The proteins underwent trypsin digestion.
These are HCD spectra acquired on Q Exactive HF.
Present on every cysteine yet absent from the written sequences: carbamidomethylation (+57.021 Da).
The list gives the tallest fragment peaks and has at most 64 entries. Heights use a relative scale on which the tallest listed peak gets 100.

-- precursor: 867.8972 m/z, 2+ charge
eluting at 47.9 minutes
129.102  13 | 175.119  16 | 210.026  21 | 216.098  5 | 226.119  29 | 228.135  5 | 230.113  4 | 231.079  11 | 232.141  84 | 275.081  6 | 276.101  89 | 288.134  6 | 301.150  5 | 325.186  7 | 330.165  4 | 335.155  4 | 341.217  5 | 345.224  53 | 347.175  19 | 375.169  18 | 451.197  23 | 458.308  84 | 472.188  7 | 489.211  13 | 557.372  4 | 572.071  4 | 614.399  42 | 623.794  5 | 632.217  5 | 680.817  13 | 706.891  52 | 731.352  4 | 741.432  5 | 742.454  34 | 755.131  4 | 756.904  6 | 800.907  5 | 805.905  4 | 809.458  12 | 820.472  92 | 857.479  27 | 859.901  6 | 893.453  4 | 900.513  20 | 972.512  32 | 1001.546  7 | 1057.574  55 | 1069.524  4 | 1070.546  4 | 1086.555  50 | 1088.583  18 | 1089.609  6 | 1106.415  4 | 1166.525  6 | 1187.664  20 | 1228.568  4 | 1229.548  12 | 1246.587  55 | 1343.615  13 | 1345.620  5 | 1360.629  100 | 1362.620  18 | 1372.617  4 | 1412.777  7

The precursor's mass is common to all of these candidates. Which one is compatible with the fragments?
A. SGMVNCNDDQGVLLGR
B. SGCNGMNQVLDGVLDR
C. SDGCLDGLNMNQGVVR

It's A: SGMVNCNDDQGVLLGR.

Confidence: almost certain
Peak labels:
175.119 y(1)
232.141 y(2)
345.224 y(3)
458.308 y(4)
557.372 y(5)
614.399 y(6)
742.454 y(7)
857.479 y(8)
972.512 y(9)
1086.555 y(10)
1246.587 y(11)
623.794 y(11)^2+
1360.629 y(12)
680.817 y(12)^2+
276.101 b(3)
375.169 b(4)
489.211 b(5)
1069.524 y(10)-17
1228.568 y(11)-18
1229.548 y(11)-17
1343.615 y(12)-17
472.188 b(5)-17
632.217 b(6)-17
347.175 a(4)
275.081 NC internal